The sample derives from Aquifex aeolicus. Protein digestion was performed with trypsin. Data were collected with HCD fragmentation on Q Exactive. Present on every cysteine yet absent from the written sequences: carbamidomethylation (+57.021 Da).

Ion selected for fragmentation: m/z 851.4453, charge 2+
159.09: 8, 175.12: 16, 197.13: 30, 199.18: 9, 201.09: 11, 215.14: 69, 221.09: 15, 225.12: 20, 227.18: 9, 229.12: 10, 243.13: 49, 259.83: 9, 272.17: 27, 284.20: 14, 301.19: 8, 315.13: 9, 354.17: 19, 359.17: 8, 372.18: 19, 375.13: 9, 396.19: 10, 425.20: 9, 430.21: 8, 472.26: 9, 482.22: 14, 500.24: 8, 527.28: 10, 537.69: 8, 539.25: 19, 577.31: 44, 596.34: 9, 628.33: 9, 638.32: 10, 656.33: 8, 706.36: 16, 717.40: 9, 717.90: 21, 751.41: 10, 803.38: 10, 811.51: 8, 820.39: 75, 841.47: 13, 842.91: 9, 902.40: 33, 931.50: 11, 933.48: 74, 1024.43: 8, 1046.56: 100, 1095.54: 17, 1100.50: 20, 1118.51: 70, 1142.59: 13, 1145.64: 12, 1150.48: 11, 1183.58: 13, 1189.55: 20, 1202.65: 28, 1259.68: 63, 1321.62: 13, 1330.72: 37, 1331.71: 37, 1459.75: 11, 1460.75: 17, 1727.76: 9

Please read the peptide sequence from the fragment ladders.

Precursor (2+) at m/z 851.4453: neutral mass 1700.876 Da.

y series, read from the C-terminus, starting from water plus a proton (19.018):
y1 175.12: +156.10 = R
y? 577.31: +402.19 = an unresolved gap
y? 706.36: +129.05 = E
y? 820.39: +114.03 = N
y? 933.48: +113.09 = L/I
y? 1046.56: +113.08 = L/I
y? 1145.64: +99.08 = V
y? 1202.65: +57.01 = G
y? 1259.68: +57.03 = G
y? 1330.72: +71.04 = A
y? 1459.75: +129.03 = E
Delta (MH+ - last y): 242.13 = perhaps E + L/I, or K + N (order unknown)

Beginning at a proton (1.007), read the b ions from the N-terminus:
b2 243.13: +242.12 = perhaps E + L/I, or K + N (order unknown)
b3 372.18: +129.05 = E
b? 656.33: +284.15 = perhaps Q + R (order unknown)

Together the steps give (242.12 Da)EAGGVLLNE(402.19 Da)R, with each open stretch written as its mass. Any L could be I.

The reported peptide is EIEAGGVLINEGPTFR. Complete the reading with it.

The gap of 242.12 is EI, calculated 242.127.
The gap of 402.19 is GPTF, calculated 402.190.
Calculated mass 1700.873 Da; observed 1700.876 Da.

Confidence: 99%
Peak annotations: y1 +R (175.12), y5 (577.31), y6 +E (706.36), y7 +N (820.39), y8 +I (933.48), y9 +L (1046.56), y10 +V (1145.64), y11 +G (1202.65), y12 +G (1259.68), y13 +A (1330.72), y14 +E (1459.75), b2 +EI (243.13), b3 +E (372.18), b7 (656.33), y7-NH3 (803.38), b2-H2O (225.12), b3-H2O (354.17), b4-H2O (425.20), b5-H2O (482.22), b6-H2O (539.25), b7-H2O (638.32), b8-H2O (751.41), a2 (215.14), a7 (628.33), LI-CO internal (199.18), EA internal (201.09), LI internal (227.18), EAGG internal (315.13), y14 13C (1460.75)